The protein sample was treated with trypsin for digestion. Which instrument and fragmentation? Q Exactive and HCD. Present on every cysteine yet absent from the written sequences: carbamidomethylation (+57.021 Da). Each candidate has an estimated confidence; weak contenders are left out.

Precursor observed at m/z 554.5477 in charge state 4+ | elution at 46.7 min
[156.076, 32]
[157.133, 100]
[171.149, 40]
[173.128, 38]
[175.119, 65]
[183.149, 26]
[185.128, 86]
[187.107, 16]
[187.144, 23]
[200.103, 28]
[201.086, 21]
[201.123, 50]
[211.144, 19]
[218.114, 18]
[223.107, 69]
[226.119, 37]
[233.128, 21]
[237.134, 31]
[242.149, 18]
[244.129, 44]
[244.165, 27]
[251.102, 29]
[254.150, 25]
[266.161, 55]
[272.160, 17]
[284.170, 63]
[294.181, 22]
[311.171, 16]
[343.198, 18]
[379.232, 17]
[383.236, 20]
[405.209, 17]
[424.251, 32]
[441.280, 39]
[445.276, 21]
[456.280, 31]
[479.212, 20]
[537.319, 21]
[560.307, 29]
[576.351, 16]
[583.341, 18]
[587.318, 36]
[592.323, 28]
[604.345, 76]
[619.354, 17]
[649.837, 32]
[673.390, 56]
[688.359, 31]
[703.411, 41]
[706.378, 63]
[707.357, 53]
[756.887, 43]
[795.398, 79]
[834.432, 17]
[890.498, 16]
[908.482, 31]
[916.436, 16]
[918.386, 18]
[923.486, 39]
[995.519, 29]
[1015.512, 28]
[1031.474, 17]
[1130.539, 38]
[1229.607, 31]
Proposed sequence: KALQYVVDN(deam)DRDSLTIVHK
Assignment confidence: good
PTMs: deamidation on N9
Calculated monoisotopic mass: 2214.1644 Da
Intensity explained: 28%
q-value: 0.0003
Order not shown by the fragments: K1-Q4, D10-I16, H18-K19
Identified fragments: 284.17 = y2+, 383.24 = y3+, 592.32 = y10++, 649.84 = y11++, 707.36 = y12++, 756.89 = y13++, 441.28 = b4+, 604.35 = b5+, 703.41 = b6+, 266.16 = y2-H2O+, 424.25 = b4-NH3+, 587.32 = b5-NH3+, 1015.51 = b9-NH3+, 1130.54 = b10-NH3+, 576.35 = a5+, 405.21 = int. LQY